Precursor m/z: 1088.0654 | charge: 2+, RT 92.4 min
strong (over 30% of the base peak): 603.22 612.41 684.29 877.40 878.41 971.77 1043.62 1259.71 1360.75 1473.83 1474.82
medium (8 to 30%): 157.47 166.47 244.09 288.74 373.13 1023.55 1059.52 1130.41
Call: TEDQEVITTDFGQVVLRPK (good, 90%)
Modified residues: none
Chemical formula: C95H155N25O33
Theoretical neutral mass: 2174.1219 Da
Precursor mass error: -2.6 ppm
Intensity explained: 59%
Cleavages seen: 6 of 18
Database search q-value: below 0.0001
Species: Homo sapiens
Order taken from the database: T1-E5, T9-D10, F11-V14, V15-K19
Ions assigned:
internal-DQ	244.09
internal-EDQ	373.13
b5	603.22
y5	612.41
b6-H2O	684.29
y9	1043.62
y11	1259.71
y12	1360.75
y13	1473.83

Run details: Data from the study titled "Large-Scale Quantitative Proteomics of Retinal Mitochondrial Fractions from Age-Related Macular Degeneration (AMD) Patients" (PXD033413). Organism(s): Homo sapiens. Conditions of this sample: material: retinal pigment epithelium, organelle-enriched fraction; clinical group: no AMD (Minnesota Grading System stage 1). The peptides come from proteins digested with trypsin. Mass spectrometer: Orbitrap Fusion Lumos.